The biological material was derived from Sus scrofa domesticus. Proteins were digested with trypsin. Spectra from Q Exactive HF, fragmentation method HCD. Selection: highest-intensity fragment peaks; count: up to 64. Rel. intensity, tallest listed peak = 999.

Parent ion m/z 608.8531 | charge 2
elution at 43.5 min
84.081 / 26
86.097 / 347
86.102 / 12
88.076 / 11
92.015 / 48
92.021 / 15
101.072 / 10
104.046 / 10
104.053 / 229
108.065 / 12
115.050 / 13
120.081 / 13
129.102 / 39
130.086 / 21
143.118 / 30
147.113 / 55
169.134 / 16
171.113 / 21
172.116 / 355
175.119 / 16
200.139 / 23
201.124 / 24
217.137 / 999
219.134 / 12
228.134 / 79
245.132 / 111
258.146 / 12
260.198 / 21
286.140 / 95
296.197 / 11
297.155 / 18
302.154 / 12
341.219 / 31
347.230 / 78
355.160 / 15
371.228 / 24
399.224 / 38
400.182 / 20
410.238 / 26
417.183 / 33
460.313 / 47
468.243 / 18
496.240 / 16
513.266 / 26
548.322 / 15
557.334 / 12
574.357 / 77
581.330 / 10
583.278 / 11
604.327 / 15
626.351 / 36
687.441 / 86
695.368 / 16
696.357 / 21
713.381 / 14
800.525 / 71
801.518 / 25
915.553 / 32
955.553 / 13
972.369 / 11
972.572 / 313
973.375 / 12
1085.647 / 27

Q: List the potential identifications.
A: MIGDIINLSLK - 0.99

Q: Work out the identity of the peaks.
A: 84.081 -> K-NH3 immonium | 86.097 -> L/I immonium | 104.053 -> M immonium | 129.102 -> y1-H2O+ | 130.086 -> y1-NH3+ | 143.118 -> IG-CO internal | 147.113 -> y1+ | 171.113 -> IG internal | 200.139 -> IN-CO internal | 201.124 -> LS internal | 217.137 -> a2+ | 228.134 -> IN internal | 245.132 -> b2+ | 260.198 -> y2+ | 286.140 -> IGD internal | 302.154 -> b3+ | 341.219 -> IIN internal | 347.230 -> y3+ | 399.224 -> IGDI internal | 417.183 -> b4+ | 460.313 -> y4+ | 557.334 -> y5-NH3+ | 574.357 -> y5+ | 687.441 -> y6+ | 800.525 -> y7+ | 915.553 -> y8+ | 955.553 -> y9-NH3+ | 972.572 -> y9+